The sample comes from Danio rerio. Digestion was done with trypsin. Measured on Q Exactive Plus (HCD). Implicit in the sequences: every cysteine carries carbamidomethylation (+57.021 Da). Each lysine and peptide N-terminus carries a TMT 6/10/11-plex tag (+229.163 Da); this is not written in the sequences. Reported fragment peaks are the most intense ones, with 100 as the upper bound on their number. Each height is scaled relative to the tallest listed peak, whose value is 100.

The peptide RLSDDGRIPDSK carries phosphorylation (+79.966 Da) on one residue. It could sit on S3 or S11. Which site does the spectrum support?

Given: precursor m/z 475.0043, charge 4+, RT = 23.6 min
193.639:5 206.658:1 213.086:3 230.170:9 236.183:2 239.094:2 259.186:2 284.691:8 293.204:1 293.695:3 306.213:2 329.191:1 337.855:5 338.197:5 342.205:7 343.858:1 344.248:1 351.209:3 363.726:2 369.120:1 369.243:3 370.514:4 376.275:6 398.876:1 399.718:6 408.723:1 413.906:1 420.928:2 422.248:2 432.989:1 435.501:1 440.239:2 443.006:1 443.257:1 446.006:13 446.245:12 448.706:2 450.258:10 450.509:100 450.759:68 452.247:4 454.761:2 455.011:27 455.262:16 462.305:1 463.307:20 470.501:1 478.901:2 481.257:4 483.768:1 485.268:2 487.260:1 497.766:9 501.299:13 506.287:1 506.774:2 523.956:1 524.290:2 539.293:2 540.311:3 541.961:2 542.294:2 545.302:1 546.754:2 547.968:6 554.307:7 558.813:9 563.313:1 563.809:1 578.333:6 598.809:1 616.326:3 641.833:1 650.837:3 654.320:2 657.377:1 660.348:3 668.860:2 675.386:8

The site turns out to be S3: RLS[Phospho]DDGRIPDSK. y2 at 463.307, y7++ at 501.299 and y8++ at 558.813 can be matched with the modification on S3, but not with it on S11.

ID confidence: very high, 99%
Fragment matches:
193.639  b1++
213.086  PD internal
230.170  cleaved tag
284.691  b3-H3PO4++
329.191  y4-H2O++
338.197  y4++
342.205  b4-H3PO4++
370.514  b7+++
376.275  y1
399.718  b5-H3PO4++
448.706  b5++
450.509  p-H3PO4++++
450.759  p-H3PO4++++ iso1
463.307  y2
470.501  p-H2O++++
478.901  b10+++
501.299  y7++
546.754  b7-NH3++
558.813  y8++
578.333  y3
616.326  y9++
650.837  y10-H3PO4++
657.377  y4-H2O
668.860  b10-H3PO4++
675.386  y4